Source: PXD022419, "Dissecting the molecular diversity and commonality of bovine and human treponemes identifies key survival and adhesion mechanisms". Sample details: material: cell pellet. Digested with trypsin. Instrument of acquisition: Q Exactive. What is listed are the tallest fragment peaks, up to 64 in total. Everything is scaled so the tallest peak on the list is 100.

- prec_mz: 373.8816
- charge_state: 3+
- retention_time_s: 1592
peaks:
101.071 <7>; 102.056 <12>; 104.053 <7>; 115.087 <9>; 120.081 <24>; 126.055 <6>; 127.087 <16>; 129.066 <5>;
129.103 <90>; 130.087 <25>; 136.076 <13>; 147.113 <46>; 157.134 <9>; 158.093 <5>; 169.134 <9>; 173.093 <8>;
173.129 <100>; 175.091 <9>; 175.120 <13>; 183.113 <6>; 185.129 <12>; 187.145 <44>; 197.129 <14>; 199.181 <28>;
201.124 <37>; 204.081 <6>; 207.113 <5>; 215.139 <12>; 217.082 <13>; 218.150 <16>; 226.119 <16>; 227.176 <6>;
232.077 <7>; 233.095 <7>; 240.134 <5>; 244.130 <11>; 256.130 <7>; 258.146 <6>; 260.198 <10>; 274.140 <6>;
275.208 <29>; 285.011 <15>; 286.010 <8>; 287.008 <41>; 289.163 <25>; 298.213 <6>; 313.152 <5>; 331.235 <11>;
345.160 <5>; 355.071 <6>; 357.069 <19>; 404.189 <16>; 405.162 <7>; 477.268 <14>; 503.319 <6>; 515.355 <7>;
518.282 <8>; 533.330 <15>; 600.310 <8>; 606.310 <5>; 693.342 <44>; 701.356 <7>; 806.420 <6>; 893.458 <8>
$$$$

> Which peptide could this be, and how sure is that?
ILSLSESDKK, confident, 99%

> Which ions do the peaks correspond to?
102.056 imm. E | 129.103 y1-H2O+ | 130.087 y1-NH3+ | 147.113 y1+ | 199.181 a2+ | 227.176 b2+ | 275.208 y2+ | 477.268 y4+ | 606.310 y5+ | 693.342 y6+ | 806.420 y7+ | 893.458 y8+

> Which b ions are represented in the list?
b2.

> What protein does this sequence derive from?
Alpha amylase, catalytic domain protein (TPHV1_20117, A0A0B7GXD0, Treponema phagedenis), residues 1141 to 1150 (not unique: other genes encoding it, 1).

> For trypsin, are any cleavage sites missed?
Yes, 1: after K9.

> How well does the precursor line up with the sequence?
That is an error of +4.2 ppm, since the calculated m/z is 373.8800.